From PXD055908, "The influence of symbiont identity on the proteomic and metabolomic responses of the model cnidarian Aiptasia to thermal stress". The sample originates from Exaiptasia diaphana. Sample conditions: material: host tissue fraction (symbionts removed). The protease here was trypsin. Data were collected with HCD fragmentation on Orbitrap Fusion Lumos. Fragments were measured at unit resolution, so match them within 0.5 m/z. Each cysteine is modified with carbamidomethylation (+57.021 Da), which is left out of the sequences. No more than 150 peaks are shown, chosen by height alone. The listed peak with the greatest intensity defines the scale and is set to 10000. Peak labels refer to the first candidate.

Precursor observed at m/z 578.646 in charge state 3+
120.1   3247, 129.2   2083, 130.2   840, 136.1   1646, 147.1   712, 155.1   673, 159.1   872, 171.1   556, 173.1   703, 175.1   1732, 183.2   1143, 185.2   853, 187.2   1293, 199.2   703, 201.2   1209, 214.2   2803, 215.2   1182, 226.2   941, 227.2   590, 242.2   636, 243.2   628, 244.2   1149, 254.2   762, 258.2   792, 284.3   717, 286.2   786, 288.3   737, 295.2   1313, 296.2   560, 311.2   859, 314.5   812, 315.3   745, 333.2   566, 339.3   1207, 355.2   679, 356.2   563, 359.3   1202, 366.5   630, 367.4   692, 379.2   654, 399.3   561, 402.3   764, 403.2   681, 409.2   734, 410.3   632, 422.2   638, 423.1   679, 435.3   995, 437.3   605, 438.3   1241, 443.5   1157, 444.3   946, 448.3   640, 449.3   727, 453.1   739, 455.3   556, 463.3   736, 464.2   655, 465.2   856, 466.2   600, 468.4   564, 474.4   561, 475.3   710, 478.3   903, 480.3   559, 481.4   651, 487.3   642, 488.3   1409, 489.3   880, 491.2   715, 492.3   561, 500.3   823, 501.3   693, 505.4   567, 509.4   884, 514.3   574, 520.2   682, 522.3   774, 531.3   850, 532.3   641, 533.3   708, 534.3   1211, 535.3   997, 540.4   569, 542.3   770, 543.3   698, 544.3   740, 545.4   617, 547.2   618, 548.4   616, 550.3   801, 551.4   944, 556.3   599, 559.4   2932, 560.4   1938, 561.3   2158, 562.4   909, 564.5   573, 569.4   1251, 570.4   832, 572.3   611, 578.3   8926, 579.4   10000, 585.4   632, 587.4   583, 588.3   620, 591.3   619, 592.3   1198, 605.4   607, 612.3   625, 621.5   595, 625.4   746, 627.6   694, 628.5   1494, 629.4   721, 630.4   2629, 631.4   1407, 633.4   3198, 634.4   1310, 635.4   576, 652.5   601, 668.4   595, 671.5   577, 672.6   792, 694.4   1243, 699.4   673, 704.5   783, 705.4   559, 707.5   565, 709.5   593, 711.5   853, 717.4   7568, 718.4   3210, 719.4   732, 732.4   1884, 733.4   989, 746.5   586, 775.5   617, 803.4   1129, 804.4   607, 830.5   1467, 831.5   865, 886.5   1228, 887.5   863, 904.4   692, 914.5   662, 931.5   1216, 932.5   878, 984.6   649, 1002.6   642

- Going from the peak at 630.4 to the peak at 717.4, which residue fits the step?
  The spacing comes out at 87.0. That corresponds to serine (S), residue mass 87.0.

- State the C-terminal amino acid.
  Arginine (R)

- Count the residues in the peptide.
  Residues: 17.

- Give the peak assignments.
  m/z 120.1: imm(F)
m/z 175.1: y1
m/z 288.3: y2
m/z 295.2: b2
m/z 359.3: y3
m/z 402.3: b8^2+
m/z 463.3: b4
m/z 488.3: y4
m/z 509.4: b10^2+
m/z 551.4: y11^2+
m/z 559.4: y5
m/z 588.3: b12^2+
m/z 630.4: y6
m/z 631.4: y6 isotope
m/z 633.4: b6
m/z 634.4: b6 isotope
m/z 699.4: y7-18
m/z 717.4: y7
m/z 718.4: y7 isotope
m/z 732.4: b7
m/z 733.4: b7 isotope
m/z 803.4: b8
m/z 804.4: b8 isotope
m/z 830.5: y8
m/z 831.5: y8 isotope
m/z 904.4: b9
m/z 931.5: y9
m/z 932.5: y9 isotope
m/z 1002.6: y10

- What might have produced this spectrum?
  FM[Oxidation]PAGLVATISAAEALR, 0.99

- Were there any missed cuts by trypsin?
  None present.

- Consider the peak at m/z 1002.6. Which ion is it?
  The ion observed at m/z 1002.6 is y10. It represents the last 10 residues (ATISAAEALR), charge 1+.

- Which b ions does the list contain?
  b2, b4, b6, b7, b8, b9, b10 and b12.

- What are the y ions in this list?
  y1, y2, y3, y4, y5, y6, y7, y8, y9, y10 and y11.